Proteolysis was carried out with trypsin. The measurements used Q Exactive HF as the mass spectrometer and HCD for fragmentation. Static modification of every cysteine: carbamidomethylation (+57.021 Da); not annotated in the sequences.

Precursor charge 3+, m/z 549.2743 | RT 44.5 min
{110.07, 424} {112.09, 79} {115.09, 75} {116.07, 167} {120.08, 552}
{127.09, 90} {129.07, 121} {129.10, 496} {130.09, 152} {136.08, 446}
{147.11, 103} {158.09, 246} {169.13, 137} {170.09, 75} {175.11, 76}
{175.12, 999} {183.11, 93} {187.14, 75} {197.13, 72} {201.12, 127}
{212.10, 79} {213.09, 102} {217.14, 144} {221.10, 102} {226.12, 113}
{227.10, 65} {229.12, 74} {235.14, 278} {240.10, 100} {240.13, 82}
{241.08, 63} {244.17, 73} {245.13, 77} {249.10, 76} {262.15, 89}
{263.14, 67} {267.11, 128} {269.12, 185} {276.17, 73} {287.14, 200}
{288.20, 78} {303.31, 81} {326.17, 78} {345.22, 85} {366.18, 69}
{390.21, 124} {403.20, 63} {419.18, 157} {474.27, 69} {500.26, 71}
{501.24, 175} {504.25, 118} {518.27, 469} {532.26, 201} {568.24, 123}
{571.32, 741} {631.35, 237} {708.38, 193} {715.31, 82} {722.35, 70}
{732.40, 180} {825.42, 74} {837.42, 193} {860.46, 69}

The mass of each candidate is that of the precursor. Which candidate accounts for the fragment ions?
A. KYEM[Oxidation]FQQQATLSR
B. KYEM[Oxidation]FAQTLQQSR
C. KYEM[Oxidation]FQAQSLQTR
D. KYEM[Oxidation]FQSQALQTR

Candidate B: KYEM[Oxidation]FAQTLQQSR. Count the b and y ions that match: 4 for A, 9 for B, 5 for C and 4 for D.

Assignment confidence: high
Annotated peaks:
175.12 → y1+ +R
262.15 → y2+ +S
390.21 → y3+ +Q
518.27 → y4+ +Q
631.35 → y5+ +L
732.40 → y6+ +T
860.46 → y7+ +Q
568.24 → b4+
715.31 → b5+ +F
158.09 → y1-NH3+
500.26 → y4-H2O+
501.24 → y4-NH3+
403.20 → b3-H2O+
504.25 → b4-CH4SO+
722.35 → b6-CH4SO+
112.09 → Imm-R-NH3
120.08 → Imm-F
136.08 → Imm-Y